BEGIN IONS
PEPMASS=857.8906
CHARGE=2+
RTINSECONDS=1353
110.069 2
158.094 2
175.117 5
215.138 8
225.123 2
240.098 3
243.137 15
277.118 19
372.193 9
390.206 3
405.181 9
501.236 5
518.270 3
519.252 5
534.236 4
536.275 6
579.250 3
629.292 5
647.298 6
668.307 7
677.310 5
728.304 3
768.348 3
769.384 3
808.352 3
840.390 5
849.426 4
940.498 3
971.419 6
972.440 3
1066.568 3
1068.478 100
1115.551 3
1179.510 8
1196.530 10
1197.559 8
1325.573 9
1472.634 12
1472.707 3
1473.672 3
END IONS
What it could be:
1. EIFEQPDSTFNTMR: 99%
Mods: none
Matched intensity: 74%
Bond coverage: 7 of 13
Observed mass: 1713.767 Da
Order not shown by the fragments: E1-I2, D7-T9, F10-M13
Annotation: y1 +R 175.12; y5 668.31; y8 +DST 971.42; y9 +P 1068.48; y10 +Q 1196.53; y11 +E 1325.57; y12 +F 1472.63; b2 +EI 243.14; b3 +F 390.21; b4 +E 519.25; b5 +Q 647.30; y1-NH3 158.09; y10-NH3 1179.51; y12-NH3^2 728.30; b2-H2O 225.12; b3-H2O 372.19; b4-H2O 501.24; b5-H2O 629.29; a2 215.14; FE internal 277.12

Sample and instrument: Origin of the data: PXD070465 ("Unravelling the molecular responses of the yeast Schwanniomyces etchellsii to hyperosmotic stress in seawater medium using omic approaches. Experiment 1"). Experimental condition: organism: Schwanniomyces etchellsii; strain: CECT 11406; material: yeast cells. The proteins were cleaved with trypsin. Acquisition was done on TripleTOF 6600+.